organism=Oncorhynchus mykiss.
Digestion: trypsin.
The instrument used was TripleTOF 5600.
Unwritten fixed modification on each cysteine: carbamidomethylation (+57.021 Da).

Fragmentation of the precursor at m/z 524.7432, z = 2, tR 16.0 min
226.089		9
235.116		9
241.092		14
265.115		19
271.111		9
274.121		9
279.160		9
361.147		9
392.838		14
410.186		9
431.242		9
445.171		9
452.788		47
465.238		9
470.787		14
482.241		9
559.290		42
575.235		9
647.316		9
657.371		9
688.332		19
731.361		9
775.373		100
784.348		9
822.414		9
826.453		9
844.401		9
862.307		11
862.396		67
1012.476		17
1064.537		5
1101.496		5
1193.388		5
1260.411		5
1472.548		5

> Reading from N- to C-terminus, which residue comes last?
That is arginine (R).

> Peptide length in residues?
The peptide is 8 residues long.

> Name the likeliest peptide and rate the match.
WSSEQQQR, confident, 99%

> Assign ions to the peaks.
274.121	b2
361.147	b3
431.242	y3
559.290	y4
688.332	y5
775.373	y6
844.401	y7-H2O
862.396	y7

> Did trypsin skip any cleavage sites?
Count: 0.

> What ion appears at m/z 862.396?
That's y7 at m/z 862.396, in other words the last 7 residues (SSEQQQR), charge 1+.

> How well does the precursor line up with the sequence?
Calculation gives m/z 524.7440, hence an error of -1.5 ppm.

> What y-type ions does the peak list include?
y3, y4, y5, y6 and y7.